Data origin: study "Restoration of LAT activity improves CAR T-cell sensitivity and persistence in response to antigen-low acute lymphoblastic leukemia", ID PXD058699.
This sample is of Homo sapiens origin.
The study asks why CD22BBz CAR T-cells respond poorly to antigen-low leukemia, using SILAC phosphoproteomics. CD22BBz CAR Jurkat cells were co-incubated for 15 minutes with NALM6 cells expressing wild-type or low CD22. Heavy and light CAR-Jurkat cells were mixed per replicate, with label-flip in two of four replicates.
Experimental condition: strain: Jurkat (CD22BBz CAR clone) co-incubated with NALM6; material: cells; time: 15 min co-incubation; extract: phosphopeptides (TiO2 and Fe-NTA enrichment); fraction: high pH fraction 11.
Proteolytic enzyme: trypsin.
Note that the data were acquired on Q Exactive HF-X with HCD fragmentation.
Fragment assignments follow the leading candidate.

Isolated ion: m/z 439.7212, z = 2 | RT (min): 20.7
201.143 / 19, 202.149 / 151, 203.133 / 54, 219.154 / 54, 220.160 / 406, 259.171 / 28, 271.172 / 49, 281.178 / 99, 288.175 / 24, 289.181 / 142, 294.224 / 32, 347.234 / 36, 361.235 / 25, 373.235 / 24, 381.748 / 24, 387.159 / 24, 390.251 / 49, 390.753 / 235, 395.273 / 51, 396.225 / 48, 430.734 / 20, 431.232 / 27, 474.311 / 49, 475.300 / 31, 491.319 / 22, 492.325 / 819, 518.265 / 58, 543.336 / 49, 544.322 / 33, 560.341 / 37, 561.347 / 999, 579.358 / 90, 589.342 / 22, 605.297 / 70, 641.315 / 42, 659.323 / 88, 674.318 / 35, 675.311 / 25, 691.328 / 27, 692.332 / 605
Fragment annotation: 431.232 is y3 +SYR[Label:13C(6)], 518.265 is y4 +S, 605.297 is y5 +S, 692.332 is y6 +S, 674.318 is y6-H2O, 675.311 is y6-NH3
First choice: SVSSSSYR[Label:13C(6)]
Confidence: 99%
Close rivals: -
Chemical formula: C29[13C]6H57N11O15 | Error: +4.7 ppm | Intensity explained: 17% | Backbone bonds with an ion: 4 of 7 | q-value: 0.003 | Protein match: Vimentin (VIM, P08670) | Protein positions: 5-12 | Organism: Homo sapiens | Observed mass: 877.428 Da